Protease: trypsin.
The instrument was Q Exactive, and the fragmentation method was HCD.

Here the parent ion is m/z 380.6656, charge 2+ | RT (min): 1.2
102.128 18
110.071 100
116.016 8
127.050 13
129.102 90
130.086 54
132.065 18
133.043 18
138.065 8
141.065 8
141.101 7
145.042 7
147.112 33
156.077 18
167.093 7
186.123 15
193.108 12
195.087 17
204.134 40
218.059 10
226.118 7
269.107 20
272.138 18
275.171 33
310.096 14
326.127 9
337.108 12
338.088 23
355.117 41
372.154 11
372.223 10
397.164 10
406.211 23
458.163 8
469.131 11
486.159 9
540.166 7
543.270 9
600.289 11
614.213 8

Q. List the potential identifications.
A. C(+57.02)GHMAGK
Chance of being right: 99%
Close rivals: none

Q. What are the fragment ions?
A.
ion	m/z
Imm-H	110.071
y1-H2O	129.102
y1-NH3	130.086
b3	355.117
y2	204.134
y3	275.171
y1	147.112
y4	406.211
internal-HM	269.107
y5++	272.138
a1	133.043
internal-GH	195.087
y2-H2O	186.123
b3-H2O	337.108
precursor-NH3++	372.154
y6	600.289
internal-GHMA	397.164
b2	218.059
b4	486.159
y5	543.270
internal-GHM	326.127
a4	458.163
b6	614.213
internal-GH-CO	167.093

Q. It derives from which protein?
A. Isocitrate lyase (DASC09_003340, A0AAV5QE71, Saccharomycopsis crataegensis), residues 210 to 216.

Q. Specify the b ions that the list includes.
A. b2, b3, b4 and b6.

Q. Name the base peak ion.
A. m/z 110.071, ion Imm-H, the immonium ion of histidine.